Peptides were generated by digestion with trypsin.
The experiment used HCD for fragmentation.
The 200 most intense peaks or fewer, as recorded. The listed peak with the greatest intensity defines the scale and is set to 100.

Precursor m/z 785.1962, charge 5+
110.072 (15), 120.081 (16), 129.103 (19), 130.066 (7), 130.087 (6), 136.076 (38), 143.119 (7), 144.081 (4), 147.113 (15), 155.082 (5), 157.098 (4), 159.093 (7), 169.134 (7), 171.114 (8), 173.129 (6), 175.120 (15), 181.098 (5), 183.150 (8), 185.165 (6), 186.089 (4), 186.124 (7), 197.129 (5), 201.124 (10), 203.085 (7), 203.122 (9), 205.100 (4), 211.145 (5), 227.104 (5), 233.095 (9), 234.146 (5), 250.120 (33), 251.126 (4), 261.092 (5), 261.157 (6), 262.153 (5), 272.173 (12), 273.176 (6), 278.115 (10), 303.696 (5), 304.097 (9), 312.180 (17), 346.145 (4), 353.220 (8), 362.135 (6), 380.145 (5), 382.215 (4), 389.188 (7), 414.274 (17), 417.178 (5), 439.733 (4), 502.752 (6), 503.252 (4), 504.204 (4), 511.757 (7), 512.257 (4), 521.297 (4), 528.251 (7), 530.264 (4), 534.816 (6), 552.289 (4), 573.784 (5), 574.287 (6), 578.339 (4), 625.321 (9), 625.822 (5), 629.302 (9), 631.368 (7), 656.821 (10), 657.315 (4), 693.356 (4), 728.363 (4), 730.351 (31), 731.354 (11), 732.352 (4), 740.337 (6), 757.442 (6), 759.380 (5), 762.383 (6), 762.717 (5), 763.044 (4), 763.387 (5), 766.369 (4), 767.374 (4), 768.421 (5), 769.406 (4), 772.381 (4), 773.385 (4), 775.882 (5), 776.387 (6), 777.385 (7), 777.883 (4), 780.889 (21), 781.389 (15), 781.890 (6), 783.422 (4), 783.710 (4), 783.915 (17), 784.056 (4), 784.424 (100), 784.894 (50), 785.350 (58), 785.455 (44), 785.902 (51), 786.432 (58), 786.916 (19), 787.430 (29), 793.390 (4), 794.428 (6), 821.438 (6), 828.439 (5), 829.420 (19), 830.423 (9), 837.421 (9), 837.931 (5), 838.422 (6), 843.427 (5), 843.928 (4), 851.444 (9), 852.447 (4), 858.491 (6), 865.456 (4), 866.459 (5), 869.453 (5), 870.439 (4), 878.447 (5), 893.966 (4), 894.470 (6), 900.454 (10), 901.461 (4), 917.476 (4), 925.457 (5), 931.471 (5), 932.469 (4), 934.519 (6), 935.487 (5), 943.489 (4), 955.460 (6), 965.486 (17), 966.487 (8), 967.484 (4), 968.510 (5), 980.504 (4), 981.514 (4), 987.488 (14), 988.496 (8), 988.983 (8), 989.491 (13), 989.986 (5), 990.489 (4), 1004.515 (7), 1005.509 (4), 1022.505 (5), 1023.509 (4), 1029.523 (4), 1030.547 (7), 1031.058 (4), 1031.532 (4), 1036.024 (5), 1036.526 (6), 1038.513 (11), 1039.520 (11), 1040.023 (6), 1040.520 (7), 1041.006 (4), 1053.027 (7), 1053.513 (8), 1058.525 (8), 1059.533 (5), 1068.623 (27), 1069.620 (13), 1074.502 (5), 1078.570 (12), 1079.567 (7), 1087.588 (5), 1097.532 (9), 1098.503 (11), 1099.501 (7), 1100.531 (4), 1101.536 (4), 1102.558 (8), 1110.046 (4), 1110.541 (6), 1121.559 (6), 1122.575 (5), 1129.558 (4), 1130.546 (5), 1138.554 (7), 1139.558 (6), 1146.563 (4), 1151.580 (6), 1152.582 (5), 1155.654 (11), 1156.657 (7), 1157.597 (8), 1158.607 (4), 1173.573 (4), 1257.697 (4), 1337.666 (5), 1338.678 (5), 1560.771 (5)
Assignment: NYTTERPVNAVTMSPLLNHVVLGGGQDASAVTTTDHR (confidence 90%)
Formula: C166H269N51O57S
Calculated monoisotopic mass: 3920.9439 Da
Intensity explained: 17%
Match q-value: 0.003
Assignments: 136.076 -> immonium Y, 250.120 -> a2+, 730.351 -> y6+, 829.420 -> y7+, 312.180 -> y2+, 110.072 -> immonium H, 175.120 -> y1+, 987.488 -> y9+, 731.354 -> y6+ 13C, 900.454 -> y8+, 278.115 -> b2+, 830.423 -> y7+ 13C, 629.302 -> y5+, 1058.525 -> y10+, 988.496 -> y9+ 13C, 528.251 -> y4+, 362.135 -> b3-NH3+, 574.287 -> b10++ 13C, 573.784 -> b10++, 1059.533 -> y10+ 13C, 935.487 -> b17-H2O++, 261.092 -> b2-NH3+, 1146.563 -> b10+, 901.461 -> y8+ 13C, 205.100 -> y3-H2O++, 732.352 -> y6+ 13C2, 793.390 -> y16++